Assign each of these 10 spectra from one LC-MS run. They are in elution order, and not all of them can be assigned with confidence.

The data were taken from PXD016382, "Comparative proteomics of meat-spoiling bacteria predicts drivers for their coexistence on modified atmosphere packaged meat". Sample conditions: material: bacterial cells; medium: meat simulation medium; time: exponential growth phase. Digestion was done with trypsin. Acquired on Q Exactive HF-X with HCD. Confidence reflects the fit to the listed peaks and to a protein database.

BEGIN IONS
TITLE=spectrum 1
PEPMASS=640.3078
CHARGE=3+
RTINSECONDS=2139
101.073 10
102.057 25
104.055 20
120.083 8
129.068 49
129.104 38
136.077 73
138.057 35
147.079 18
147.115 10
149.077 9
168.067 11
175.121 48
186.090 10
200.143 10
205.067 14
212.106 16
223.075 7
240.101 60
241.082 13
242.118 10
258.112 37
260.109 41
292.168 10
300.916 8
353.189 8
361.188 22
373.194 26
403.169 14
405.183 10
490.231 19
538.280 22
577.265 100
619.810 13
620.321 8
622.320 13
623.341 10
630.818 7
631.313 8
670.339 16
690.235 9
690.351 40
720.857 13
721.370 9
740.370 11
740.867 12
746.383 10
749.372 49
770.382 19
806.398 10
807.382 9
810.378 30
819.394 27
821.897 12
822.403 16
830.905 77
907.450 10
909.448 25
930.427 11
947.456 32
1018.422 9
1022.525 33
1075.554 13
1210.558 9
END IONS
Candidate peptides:
- EQYGTTYKQEISEADR via the M+1 peak (near certain)
Modifications: none; Molecular formula: C81H124N22O32; Cleavages seen: 13 of 15
Peak annotations: y1 at 175.12; y3 at 361.19; y4 at 490.23; y5 at 577.27; y6 at 690.35; y7 at 819.39; y8 at 947.46; y9 at 1075.55; y9²⁺ at 538.28; y10²⁺ at 619.81; y11²⁺ at 670.34; y12²⁺ at 720.86; y13²⁺ at 749.37; y14²⁺ at 830.91; b2 at 258.11; y8-NH3 at 930.43; y13-H2O²⁺ at 740.37; y14-H2O²⁺ at 821.90; b2-H2O at 240.10; b2-NH3 at 241.08; b3-H2O at 403.17; b10-H2O at 1210.56; a1 at 102.06; int YK at 292.17; immonium Q at 101.07; immonium Y at 136.08; y13-H2O²⁺ iso1 at 740.87; y14-H2O²⁺ iso1 at 822.40

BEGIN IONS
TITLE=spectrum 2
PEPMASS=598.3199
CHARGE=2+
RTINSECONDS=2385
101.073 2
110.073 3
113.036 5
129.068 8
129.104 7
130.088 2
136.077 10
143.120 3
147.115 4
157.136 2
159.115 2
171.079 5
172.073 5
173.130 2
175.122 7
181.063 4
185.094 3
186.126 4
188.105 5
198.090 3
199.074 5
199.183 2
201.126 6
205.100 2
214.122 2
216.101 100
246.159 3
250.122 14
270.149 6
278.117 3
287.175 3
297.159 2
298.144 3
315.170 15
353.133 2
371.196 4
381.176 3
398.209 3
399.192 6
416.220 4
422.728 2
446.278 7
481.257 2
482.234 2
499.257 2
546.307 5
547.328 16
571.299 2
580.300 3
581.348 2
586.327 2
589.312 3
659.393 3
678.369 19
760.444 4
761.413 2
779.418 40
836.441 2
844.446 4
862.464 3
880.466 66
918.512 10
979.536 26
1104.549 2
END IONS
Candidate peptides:
- TNVTTMTSIAR via the M+1 peak (near certain)
Modifications: none; Molecular formula: C48H87N15O18S; Cleavages seen: 8 of 10
Peak annotations: y1 at 175.12; y2 at 246.16; y4 at 446.28; y5 at 547.33; y6 at 678.37; y7 at 779.42; y8 at 880.47; y9 at 979.54; b2 at 216.10; b3 at 315.17; b4 at 416.22; y7-H2O at 761.41; y8-H2O at 862.46; b2-H2O at 198.09; b2-NH3 at 199.07; b3-H2O at 297.16; b3-NH3 at 298.14; b4-H2O at 398.21; b4-NH3 at 399.19; b5-H2O at 499.26; a2 at 188.11; a3 at 287.18; int VT-CO at 173.13; int NV-CO at 186.13; int VT at 201.13; int NV at 214.12

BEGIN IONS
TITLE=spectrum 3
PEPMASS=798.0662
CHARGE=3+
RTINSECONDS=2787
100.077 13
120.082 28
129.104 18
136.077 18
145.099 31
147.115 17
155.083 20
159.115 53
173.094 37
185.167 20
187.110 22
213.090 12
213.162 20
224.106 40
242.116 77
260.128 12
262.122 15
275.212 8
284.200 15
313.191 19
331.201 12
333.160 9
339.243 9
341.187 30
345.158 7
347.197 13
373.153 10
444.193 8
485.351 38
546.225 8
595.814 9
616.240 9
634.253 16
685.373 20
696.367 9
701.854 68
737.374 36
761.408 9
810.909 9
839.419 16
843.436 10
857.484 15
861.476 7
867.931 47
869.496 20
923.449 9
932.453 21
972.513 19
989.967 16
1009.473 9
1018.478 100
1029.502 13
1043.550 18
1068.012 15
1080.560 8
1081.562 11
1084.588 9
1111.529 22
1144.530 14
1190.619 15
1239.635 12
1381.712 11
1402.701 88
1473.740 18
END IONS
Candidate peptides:
- RVQTEALATNYDGEFSYVAEK via the M+1 peak (very likely)
Modifications: none; Molecular formula: C105H159N27O37; Cleavages seen: 9 of 20
Peak annotations: y1 at 147.12; y3 at 347.20; y6 at 696.37; y7 at 843.44; y9 at 1029.50; y10 at 1144.53; b6 at 685.37; b8 at 869.50; b10 at 1084.59; y1-H2O at 129.10; immonium F at 120.08; immonium Y at 136.08

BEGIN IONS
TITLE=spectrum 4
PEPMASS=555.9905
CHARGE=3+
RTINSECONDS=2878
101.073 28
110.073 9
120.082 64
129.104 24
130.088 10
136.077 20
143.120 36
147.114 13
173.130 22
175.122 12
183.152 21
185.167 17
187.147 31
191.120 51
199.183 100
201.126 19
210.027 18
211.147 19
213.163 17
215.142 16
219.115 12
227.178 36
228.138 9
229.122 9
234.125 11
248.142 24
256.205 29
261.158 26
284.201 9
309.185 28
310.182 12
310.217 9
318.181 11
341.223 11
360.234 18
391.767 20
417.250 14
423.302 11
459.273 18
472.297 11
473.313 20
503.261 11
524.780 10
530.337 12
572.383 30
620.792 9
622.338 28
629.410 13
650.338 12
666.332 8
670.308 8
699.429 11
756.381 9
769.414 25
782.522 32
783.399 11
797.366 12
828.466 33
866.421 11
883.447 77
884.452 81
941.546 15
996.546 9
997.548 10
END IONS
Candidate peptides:
- AFEQH(+57.02)LTPIVIVNK (long shot)
Peak annotations: y1 at 147.11; y2 at 261.16; y4 at 473.31; y5 at 572.38; y7 at 782.52; y7²⁺ at 391.77; b2 at 219.12; b5 at 670.31; y1-H2O at 129.10; y1-NH3 at 130.09; b7-H2O at 866.42; a2 at 191.12; int PIV at 310.22; int PIVI at 423.30; immonium Q at 101.07; immonium H at 110.07; immonium F at 120.08

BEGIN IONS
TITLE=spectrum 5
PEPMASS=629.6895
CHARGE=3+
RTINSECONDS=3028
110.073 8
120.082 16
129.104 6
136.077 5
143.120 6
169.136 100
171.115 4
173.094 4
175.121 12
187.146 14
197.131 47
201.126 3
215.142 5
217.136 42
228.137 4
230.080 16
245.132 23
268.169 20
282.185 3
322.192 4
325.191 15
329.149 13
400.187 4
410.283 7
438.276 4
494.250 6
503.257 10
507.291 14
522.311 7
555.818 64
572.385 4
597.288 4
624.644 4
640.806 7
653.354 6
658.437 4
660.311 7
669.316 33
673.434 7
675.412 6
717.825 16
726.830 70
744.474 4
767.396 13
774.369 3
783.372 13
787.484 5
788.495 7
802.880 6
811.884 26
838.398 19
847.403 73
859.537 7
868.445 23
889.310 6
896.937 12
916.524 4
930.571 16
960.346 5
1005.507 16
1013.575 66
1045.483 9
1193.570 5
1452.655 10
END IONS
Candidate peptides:
- ATLVAKDDAADAATAALLGK via the M+1 peak (toss-up)
- IVNHRLHTSVMKSHAR via the M+1 peak (long shot)
Peak annotations under the best match: y6 at 572.39; y7 at 673.43; y8 at 744.47; b2 at 173.09; y1-H2O at 129.10; b3-H2O at 268.17; b5-H2O at 438.28; b9-NH3 at 868.45

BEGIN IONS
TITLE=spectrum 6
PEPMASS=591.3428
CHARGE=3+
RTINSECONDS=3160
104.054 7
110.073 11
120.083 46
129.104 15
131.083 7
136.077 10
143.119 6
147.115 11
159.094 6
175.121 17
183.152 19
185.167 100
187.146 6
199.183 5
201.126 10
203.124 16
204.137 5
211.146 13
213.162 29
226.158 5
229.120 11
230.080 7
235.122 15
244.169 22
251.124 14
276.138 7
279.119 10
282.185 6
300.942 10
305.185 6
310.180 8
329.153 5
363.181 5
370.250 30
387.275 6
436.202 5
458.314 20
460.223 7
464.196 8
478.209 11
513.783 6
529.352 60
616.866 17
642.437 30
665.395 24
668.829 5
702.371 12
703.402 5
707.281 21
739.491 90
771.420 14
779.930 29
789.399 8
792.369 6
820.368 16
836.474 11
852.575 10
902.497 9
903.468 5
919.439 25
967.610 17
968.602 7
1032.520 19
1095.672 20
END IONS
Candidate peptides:
- VIDNPHQDIPLAAVLR via the M+1 peak (near certain)
Modifications: none; Molecular formula: C79H131N23O23; Cleavages seen: 13 of 15
Peak annotations: y1 at 175.12; y3 at 387.28; y4 at 458.31; y5 at 529.35; y6 at 642.44; y7 at 739.49; y7²⁺ at 370.25; y8 at 852.58; y9 at 967.61; y10 at 1095.67; y11²⁺ at 616.87; y12²⁺ at 665.40; y14²⁺ at 779.93; y15²⁺ at 836.47; b2 at 213.16; b8 at 919.44; b8²⁺ at 460.22; b9 at 1032.52; y14-NH3²⁺ at 771.42; b3-H2O at 310.18; a2 at 185.17; int IP-CO at 183.15; int ID-CO at 201.13; int IP at 211.15; int ID at 229.12; int DN at 230.08; int PH at 235.12; int PLA at 282.19; int PHQ at 363.18; int DNPH at 464.20; int PHQD at 478.21; immonium H at 110.07

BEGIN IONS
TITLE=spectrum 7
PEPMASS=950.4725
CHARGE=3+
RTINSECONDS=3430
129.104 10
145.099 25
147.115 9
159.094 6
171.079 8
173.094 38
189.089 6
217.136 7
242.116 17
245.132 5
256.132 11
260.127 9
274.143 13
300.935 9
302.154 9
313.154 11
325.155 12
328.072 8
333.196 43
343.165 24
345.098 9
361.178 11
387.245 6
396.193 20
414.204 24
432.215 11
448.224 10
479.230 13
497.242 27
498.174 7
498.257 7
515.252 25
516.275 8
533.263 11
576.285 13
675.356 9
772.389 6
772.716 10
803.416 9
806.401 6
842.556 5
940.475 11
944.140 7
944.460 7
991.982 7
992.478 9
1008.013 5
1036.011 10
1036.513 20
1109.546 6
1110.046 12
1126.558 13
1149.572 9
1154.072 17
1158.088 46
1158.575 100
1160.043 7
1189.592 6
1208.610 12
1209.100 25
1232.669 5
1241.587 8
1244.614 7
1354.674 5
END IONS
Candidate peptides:
- TATSATPFGLTTSGAELDWHQVQDWK via the M+2 peak (near certain)
Modifications: none; Molecular formula: C127H187N33O42; Cleavages seen: 17 of 25
Peak annotations: y1 at 147.12; y2 at 333.20; y3 at 448.22; y4 at 576.29; y5 at 675.36; y6 at 803.42; y7 at 940.48; y8 at 1126.56; y9 at 1241.59; y10 at 1354.67; y18²⁺ at 1036.01; y19²⁺ at 1109.55; b2 at 173.09; b3 at 274.14; b4 at 361.18; b5 at 432.22; b6 at 533.26; y1-H2O at 129.10; b3-H2O at 256.13; b4-H2O at 343.17; b5-H2O at 414.20; b6-H2O at 515.25; a2 at 145.10; int ATS-H2O at 242.12; int ATS at 260.13; int PFG at 302.15; immonium W at 159.09; y18²⁺ iso1 at 1036.51; y19²⁺ iso1 at 1110.05

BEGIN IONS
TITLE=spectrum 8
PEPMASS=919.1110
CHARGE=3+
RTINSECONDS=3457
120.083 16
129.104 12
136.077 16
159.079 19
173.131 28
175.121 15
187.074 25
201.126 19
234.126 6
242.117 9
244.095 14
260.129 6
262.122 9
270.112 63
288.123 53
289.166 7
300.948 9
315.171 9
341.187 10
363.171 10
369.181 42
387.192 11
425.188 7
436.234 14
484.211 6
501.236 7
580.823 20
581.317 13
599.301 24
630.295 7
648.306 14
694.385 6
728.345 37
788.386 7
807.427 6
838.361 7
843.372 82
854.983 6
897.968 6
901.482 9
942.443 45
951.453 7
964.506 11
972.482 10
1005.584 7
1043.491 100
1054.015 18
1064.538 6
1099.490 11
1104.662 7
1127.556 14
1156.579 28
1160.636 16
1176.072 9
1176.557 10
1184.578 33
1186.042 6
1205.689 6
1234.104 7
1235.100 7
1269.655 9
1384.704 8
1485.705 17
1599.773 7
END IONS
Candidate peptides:
- DATVNFYTNDKTDLITVDEYFNR via the M+1 peak (near certain)
Modifications: none; Molecular formula: C122H180N30O43; Cleavages seen: 17 of 22
Peak annotations: y1 at 175.12; y2 at 289.17; y3 at 436.23; y4 at 599.30; y5 at 728.35; y6 at 843.37; y7 at 942.44; y8 at 1043.49; y9 at 1156.58; y10 at 1269.66; y13²⁺ at 807.43; y16²⁺ at 972.48; y17²⁺ at 1054.02; y18²⁺ at 1127.56; y19²⁺ at 1184.58; y20²⁺ at 1234.10; b2 at 187.07; b3 at 288.12; b4 at 387.19; b5 at 501.24; b6 at 648.31; b3-H2O at 270.11; b4-H2O at 369.18; b5-NH3 at 484.21; b6-H2O at 630.30; a2 at 159.08; a3 at 260.13; int TV-CO at 173.13; int TV at 201.13; int NF-CO at 234.13; int NF at 262.12; int TVN at 315.17; int NFY at 425.19; immonium F at 120.08; immonium Y at 136.08

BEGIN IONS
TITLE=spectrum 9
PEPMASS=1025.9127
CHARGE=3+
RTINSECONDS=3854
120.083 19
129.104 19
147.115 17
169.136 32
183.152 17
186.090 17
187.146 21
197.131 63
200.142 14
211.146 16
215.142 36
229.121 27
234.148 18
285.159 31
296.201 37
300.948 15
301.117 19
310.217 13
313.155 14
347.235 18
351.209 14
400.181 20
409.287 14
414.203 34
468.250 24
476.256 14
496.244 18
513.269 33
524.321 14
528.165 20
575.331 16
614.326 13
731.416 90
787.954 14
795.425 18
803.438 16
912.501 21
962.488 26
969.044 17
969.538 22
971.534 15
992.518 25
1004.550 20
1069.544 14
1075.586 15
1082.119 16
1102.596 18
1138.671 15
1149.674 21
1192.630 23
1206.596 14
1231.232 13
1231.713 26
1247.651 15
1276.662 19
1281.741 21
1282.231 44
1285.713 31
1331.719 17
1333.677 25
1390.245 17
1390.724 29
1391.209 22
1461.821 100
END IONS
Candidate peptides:
- LDANVTGQ(+0.98)LLINTFIPNTPLHDGAVIISK (long shot)
- LDANVTGQLLINTFIPNTPLHDGAVIISK via the M+1 peak (long shot)
- LDANVTGQLLIN(+0.98)TFIPNTPLHDGAVIISK (long shot)
Peak annotations under the best match: y1 at 147.12; y2 at 234.15; y3 at 347.24; y11 at 1149.67; y11²⁺ at 575.33; y14 at 1461.82; y14²⁺ at 731.42; y15²⁺ at 787.95; y18²⁺ at 969.04; y20²⁺ at 1082.12; y21²⁺ at 1138.67; y23²⁺ at 1231.71; y24²⁺ at 1282.23; b2 at 229.12; b4 at 414.20; b5 at 513.27; b6 at 614.33; y1-H2O at 129.10; b5-NH3 at 496.24; int ANV at 285.16; int DAN at 301.12; int PNT at 313.16; int INTF at 476.26; immonium F at 120.08; y18²⁺ iso1 at 969.54

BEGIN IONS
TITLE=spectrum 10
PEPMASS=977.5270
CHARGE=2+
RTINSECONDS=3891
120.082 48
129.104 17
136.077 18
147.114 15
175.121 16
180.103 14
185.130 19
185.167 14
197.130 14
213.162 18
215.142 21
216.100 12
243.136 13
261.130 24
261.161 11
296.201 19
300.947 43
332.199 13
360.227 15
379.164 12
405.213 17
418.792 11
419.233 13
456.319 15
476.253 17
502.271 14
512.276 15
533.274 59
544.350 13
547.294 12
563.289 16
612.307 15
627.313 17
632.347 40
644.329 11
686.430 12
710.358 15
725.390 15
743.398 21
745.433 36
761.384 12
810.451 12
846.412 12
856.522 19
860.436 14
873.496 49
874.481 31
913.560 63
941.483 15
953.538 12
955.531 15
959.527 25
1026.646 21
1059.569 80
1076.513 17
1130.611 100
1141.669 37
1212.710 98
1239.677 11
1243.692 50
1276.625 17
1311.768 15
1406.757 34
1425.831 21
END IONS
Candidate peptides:
- LAFSQYLAWQIVGATER via the M+1 peak (near certain)
Modifications: none; Molecular formula: C91H137N23O25; Cleavages seen: 14 of 16
Peak annotations: y1 at 175.12; y3 at 405.21; y4 at 476.25; y5 at 533.27; y6 at 632.35; y7 at 745.43; y8 at 873.50; y9 at 1059.57; y10 at 1130.61; y11 at 1243.69; y12 at 1406.76; b2 at 185.13; b3 at 332.20; b4 at 419.23; b5 at 547.29; b6 at 710.36; int IV-CO at 185.17; int IV at 213.16; int SQ at 216.10; int SQY at 379.16; immonium F at 120.08; immonium Y at 136.08